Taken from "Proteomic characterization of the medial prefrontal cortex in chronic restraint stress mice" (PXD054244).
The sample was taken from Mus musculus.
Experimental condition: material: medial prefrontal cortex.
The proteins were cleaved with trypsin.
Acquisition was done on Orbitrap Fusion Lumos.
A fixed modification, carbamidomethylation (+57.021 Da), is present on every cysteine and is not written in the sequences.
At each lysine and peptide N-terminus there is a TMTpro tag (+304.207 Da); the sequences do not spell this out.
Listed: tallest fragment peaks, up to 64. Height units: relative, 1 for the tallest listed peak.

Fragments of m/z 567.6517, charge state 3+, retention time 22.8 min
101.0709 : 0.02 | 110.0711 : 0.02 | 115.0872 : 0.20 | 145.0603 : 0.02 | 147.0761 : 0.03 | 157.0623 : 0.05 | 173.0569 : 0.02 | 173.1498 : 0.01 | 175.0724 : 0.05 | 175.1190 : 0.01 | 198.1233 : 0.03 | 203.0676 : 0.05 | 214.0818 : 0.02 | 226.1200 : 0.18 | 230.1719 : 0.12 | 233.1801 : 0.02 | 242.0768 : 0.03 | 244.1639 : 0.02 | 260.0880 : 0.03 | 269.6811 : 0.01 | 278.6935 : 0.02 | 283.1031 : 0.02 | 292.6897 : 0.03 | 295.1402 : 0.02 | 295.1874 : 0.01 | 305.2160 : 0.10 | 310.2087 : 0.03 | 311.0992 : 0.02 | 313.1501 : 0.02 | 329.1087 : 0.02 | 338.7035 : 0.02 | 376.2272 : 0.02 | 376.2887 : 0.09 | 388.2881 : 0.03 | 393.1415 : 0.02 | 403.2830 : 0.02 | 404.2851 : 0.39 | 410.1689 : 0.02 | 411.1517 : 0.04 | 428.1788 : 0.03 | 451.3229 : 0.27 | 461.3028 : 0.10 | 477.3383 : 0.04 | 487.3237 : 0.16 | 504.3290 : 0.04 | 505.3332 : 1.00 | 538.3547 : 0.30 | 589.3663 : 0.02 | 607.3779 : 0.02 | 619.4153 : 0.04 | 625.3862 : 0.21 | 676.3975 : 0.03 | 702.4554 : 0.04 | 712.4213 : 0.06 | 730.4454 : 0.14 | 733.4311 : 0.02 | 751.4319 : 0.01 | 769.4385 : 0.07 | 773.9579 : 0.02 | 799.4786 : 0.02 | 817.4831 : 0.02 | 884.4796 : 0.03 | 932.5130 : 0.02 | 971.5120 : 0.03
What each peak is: 505.3332 b(2), 404.2851 b(1), 538.3547 y(2), 451.3229 y(1), 625.3862 y(3), 226.1200 internal PQ, 487.3237 b(2)-H2O, 730.4454 b(4), 305.2160 intact tag, 376.2887 a(1), 769.4385 y(5), 712.4213 y(4), 203.0676 internal SD, 175.0724 internal SS, 157.0623 internal SS-H2O, 702.4554 a(4), 477.3383 a(2), 428.1788 internal PQSD, 260.0880 internal SDG, 884.4796 y(6), 198.1233 internal PQ-CO, 147.0761 internal SS-CO, 971.5120 y(7), 242.0768 internal SDG-H2O, 313.1501 internal PQS, 295.1402 internal PQS-H2O, 145.0603 internal GS, 817.4831 b(5), 932.5130 b(6), 607.3779 y(3)-H2O, 101.0709 imm. Q, 173.0569 internal DG, 751.4319 y(5)-H2O, 269.6811 y(2) 2+
Sequence: VTPQSDGSSSK 99%
Mods: only the fixed ones
Calculated mass: 1699.9238 Da
Precursor mass error: +5.6 ppm
Precursor neutral mass: 1699.933 Da
Residues the ladder does not order: P3-Q4